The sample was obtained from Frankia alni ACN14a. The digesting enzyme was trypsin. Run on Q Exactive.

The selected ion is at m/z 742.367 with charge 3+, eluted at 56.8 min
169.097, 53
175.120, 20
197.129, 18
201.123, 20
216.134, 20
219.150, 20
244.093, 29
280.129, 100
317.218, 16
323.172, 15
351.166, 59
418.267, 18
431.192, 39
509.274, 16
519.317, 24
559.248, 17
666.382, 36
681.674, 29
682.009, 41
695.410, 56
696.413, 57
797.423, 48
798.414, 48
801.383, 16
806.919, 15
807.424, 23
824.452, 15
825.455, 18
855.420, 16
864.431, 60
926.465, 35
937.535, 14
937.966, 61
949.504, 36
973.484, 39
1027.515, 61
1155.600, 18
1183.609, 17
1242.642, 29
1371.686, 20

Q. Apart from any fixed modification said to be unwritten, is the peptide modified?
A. Yes, namely cyclisation to pyroglutamate on the N-terminus.

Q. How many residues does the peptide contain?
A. Length: 20 residues.

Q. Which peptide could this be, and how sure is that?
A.
- [-17.0265]-QAPAFDQLESKTEMFTTGIK (secure)

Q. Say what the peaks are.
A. {"int. AP": 169.097, "y4-NH3²⁺": 201.123, "int. SK": 216.134, "int. DQ": 244.093, "b3": 280.129, "y3": 317.218, "a4": 323.172, "b4": 351.166, "y4": 418.267, "int. PAFD": 431.192, "y5": 519.317, "int. PAFDQ": 559.248, "y6": 666.382, "y18³⁺": 681.674, "y18³⁺ 13C": 682.009, "y7": 797.423, "y14²⁺": 806.919, "y14²⁺ 13C": 807.424, "y15-H2O²⁺": 855.420, "y15²⁺": 864.431, "y8": 926.465, "y16²⁺": 937.966, "y17²⁺": 973.484, "y9": 1027.515, "y10": 1155.600, "y11": 1242.642, "y12": 1371.686}